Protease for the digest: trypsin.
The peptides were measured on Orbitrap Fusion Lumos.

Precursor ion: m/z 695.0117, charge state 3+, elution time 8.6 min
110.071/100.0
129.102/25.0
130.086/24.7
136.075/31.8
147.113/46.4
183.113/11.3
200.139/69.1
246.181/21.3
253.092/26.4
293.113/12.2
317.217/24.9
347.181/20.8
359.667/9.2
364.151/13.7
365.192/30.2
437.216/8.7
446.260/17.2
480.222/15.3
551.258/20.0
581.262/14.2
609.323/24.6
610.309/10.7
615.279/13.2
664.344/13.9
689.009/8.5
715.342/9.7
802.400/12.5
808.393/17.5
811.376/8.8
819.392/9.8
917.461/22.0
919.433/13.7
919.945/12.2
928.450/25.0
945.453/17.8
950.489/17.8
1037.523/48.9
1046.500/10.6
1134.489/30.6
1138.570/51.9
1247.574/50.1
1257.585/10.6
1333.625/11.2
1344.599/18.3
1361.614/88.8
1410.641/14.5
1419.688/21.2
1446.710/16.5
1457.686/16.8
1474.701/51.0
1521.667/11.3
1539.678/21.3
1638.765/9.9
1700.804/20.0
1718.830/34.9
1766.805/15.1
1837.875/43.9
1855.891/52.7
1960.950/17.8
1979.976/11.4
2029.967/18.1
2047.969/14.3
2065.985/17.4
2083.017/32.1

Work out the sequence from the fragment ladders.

The precursor ion at m/z 695.0117 carries charge 3+, so its neutral mass is 2082.013 Da.

y ions in order from the C-terminus, measured from water plus a proton (19.018):
y1 147.113: +128.095 = K
y2 246.181: +99.068 = V
y3 317.217: +71.036 = A
y4 446.260: +129.043 = E
y5 609.323: +163.063 = Y
y? 950.489: +341.166 = a gap (residues unknown)
y? 1037.523: +87.034 = S
y? 1138.570: +101.047 = T
y? 1419.688: +281.118 = a gap (residues unknown)
y? 1718.830: +299.142 = a gap (residues unknown)
y? 1855.891: +137.061 = H
MH+ - last y ion: 227.13 = possibly A + R, or L/I + N, or Q + V

Starting from a proton (1.007), the b series reads from the N-terminus:
b? 365.192: +364.185 = a gap (residues unknown)
b? 480.222: +115.030 = D
b? 551.258: +71.036 = A
b? 664.344: +113.086 = L/I
b? 808.393: +144.049 = possibly G + S
b? 945.453: +137.060 = H
b? 1046.500: +101.047 = T
b? 1247.574: +201.074 = possibly N + S
b? 1361.614: +114.040 = N
b? 1474.701: +113.087 = L/I
b? 1766.805: +292.104 = possibly E + Y
Spacing between the final b ion and MH+ minus water: 298.20 = a gap (residues unknown)

From b 1247.574, y 950.489 and the neutral mass: 114.04 = N

Partial sequence: [gap 227.13]HDAL[gap 144.049]HTSNNLYEAVK. Mass does not tell L from I, so L stands for either.

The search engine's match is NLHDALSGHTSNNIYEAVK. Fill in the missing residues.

227.13: NL, 227.127 by calculation
144.049: SG, 144.053 by calculation
The peptide's calculated mass is 2082.013 Da.

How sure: 0.99
Fragment annotation:
110.071 → imm. H
129.102 → y1-H2O
130.086 → y1-NH3
136.075 → imm. Y
147.113 → y1
200.139 → a2
246.181 → y2
253.092 → internal HD
293.113 → internal YE
317.217 → y3
347.181 → b3-H2O
364.151 → internal YEA
365.192 → b3
437.216 → internal LHDA
446.260 → y4
480.222 → b4
551.258 → b5
609.323 → y5
664.344 → b6
689.009 → precursor-H2O³⁺
802.400 → y15²⁺
808.393 → b8
819.392 → b15²⁺
917.461 → a9
919.433 → b17²⁺
928.450 → y17²⁺
945.453 → b9
950.489 → y8
1037.523 → y9
1046.500 → b10
1138.570 → y10
1247.574 → b12
1333.625 → a13
1344.599 → b13-NH3
1361.614 → b13
1419.688 → y13
1446.710 → a14
1457.686 → b14-NH3
1474.701 → b14
1718.830 → y16
1766.805 → b16
1855.891 → y17
2083.017 → precursor